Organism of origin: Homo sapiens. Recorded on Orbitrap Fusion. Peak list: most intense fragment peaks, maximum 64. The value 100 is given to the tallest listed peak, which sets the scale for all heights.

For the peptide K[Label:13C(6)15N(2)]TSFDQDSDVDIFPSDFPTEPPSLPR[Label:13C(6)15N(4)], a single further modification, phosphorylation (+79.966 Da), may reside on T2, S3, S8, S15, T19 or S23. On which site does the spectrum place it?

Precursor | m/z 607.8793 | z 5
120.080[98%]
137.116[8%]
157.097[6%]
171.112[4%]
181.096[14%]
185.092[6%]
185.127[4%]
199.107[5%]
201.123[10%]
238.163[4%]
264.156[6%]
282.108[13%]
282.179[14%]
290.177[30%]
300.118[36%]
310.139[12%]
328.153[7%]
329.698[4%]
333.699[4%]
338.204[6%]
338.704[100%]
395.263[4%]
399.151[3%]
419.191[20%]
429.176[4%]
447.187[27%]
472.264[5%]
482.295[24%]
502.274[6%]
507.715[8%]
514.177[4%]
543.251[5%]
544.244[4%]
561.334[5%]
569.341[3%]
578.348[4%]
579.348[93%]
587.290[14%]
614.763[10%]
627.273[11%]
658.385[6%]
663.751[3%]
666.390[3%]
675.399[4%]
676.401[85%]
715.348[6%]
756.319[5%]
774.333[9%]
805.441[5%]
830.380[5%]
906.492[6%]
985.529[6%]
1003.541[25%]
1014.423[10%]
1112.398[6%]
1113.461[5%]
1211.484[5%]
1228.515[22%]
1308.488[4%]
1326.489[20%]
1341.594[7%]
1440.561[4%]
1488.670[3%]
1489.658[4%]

The evidence from b4 at 472.264, b5 at 587.290 and b6 at 715.348 fits S8 and not S3. Modification at S8 explains b4 at 472.264, b5 at 587.290 and b6 at 715.348; modification at T2 does not. Putting the modification on S8 matches b11 2+ at 663.751, b9 at 1112.398 and b11 at 1326.489; putting it on S15 does not. So it is S8: K[Label:13C(6)15N(2)]TSFDQDS[Phospho]DVDIFPSDFPTEPPSLPR[Label:13C(6)15N(4)].

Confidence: 99%
Fragment annotation:
mz,ion
185.127,y1
282.179,y2
395.263,y3
482.295,y4
579.348,y5
290.177,y5 2+
676.401,y6
338.704,y6 2+
805.441,y7
906.492,y8
1003.541,y9
502.274,y9 2+
238.163,b2
472.264,b4
587.290,b5
715.348,b6
830.380,b7
1112.398,b9
1326.489,b11
663.751,b11 2+
561.334,y5-H2O
658.385,y6-H2O
329.698,y6-H2O 2+
985.529,y9-H2O
1014.423,b9-H3PO4
507.715,b9-H3PO4 2+
1228.515,b11-H3PO4
1308.488,b11-H2O
614.763,b11-H3PO4 2+
1341.594,b12-H3PO4
1488.670,b13-H3PO4
157.097,internal PS-CO
171.112,internal PT-CO
181.096,internal PT-H2O
185.092,internal PS
199.107,internal PT
201.123,internal SL
282.108,internal PSD-H2O
300.118,internal PSD
310.139,internal PTE-H2O
328.153,internal PTE
447.187,internal FPSD
544.244,internal PSDFP
120.080,immonium F
1489.658,b13-H3PO4 M+1